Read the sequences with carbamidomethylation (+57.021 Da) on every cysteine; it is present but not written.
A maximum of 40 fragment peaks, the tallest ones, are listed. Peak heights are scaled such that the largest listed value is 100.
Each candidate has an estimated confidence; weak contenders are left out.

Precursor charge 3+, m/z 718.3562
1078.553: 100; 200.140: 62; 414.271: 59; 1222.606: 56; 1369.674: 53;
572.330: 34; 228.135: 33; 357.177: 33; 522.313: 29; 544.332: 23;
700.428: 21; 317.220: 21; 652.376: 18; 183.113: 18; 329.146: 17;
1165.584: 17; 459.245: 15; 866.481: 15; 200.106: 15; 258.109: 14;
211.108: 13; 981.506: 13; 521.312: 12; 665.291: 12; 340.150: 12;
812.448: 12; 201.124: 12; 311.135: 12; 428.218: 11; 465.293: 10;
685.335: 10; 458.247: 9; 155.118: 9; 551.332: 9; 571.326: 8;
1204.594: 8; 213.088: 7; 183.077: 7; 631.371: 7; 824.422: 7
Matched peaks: y10 1078.55 | a2 200.14 | y4 414.27 | y12 1222.61 | y13 1369.67 | b2 228.14 | b3 357.18 | y3 317.22 | y6 652.38 | VT-H2O internal 183.11 | EAQ internal 329.15 | y11 1165.58 | y8 866.48 | QE internal 258.11 | b2-NH3 211.11 | y9 981.51 | PDDVTH internal 665.29 | b3-NH3 340.15 | VT internal 201.12 | EAQ-H2O internal 311.14 | b4 428.22 | y13²⁺ 685.34 | y5 551.33 | y12-H2O 1204.59 | PD internal 213.09
Potential peptides:
#1 NLEAQEVFGSPDDVTHPGIK (confidence 99%)
Theoretical neutral mass: 2152.0437 Da; Error: +1.4 ppm; Share of listed intensity explained: 74%; Cleavages seen: 13 of 19; Source protein: Sulfate adenylyltransferase (MET3, A0A2J8BT29); Protein's organism: Verticillium dahliae; Neutral mass: 2152.047 Da

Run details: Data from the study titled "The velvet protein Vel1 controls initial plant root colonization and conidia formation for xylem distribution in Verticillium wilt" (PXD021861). Derived from Verticillium dahliae JR2. The study characterises the four velvet proteins of the plant-pathogenic fungus Verticillium dahliae (Vel1, Vel2, Vel3, Vos1) in development, secondary metabolism and tomato infection. For the proteomics part, GFP-tagged velvet proteins were affinity-purified from vegetative mycelium with GFP-Trap beads and compared with free GFP and wild-type controls to find interaction partners. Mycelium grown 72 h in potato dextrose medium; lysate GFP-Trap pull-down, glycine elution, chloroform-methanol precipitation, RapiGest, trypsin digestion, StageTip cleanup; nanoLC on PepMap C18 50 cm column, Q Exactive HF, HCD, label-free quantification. Conditions of this sample: strain: JR2; material: mycelium; medium: potato dextrose medium; time: 72 h growth; extract: GFP-Trap affinity pull-down. Cleavage enzyme: trypsin. Which instrument? Q Exactive HF. Fragment peaks have been charge-reduced to 1+ wherever their charge could be determined.